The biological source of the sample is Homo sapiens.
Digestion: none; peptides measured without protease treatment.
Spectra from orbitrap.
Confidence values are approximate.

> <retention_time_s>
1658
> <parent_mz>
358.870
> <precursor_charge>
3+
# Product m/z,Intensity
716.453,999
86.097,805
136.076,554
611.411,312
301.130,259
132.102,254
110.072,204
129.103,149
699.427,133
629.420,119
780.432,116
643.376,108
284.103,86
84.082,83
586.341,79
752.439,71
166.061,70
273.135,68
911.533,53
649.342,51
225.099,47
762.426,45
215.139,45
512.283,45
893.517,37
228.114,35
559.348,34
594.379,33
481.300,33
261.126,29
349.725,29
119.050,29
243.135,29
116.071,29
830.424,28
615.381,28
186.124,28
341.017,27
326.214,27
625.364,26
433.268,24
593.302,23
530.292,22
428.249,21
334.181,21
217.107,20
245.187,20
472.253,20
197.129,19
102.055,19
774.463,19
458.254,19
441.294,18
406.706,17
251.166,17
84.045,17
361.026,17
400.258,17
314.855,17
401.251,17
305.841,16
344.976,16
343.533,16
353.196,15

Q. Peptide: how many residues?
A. Its length is 9 residues.

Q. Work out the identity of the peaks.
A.
imm. E-H2O: 84.045
imm. K-NH3: 84.082
imm. L/I: 86.097
imm. E: 102.055
imm. H: 110.072
y1: 132.102
imm. Y: 136.076
int KG: 186.124
int EL-CO: 215.139
int HS: 225.099
int EL: 243.135
y2: 245.187
a2: 273.135
b2: 301.130
prec-NH3 3+: 353.196
int SKGK: 401.251
b7-H2O 2+: 406.706
int GKEL: 428.249
b8 2+: 472.253
y5: 559.348
y7: 774.463
b7: 830.424
y8-H2O: 893.517
y8: 911.533

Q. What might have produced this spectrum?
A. YHSKGKELL
Chance of being right: 98%
Lower-ranked matches: nothing close

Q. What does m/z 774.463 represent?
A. At m/z 774.463: y7, corresponding to the last 7 residues (SKGKELL), charge 1+.

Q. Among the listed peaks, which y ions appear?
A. y1, y2, y5, y7 and y8.

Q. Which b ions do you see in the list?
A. b2, b7 and b8.

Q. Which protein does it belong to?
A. BAR/IMD domain-containing adapter protein 2 (BAIAP2, Q9UQB8), residues 211 to 219.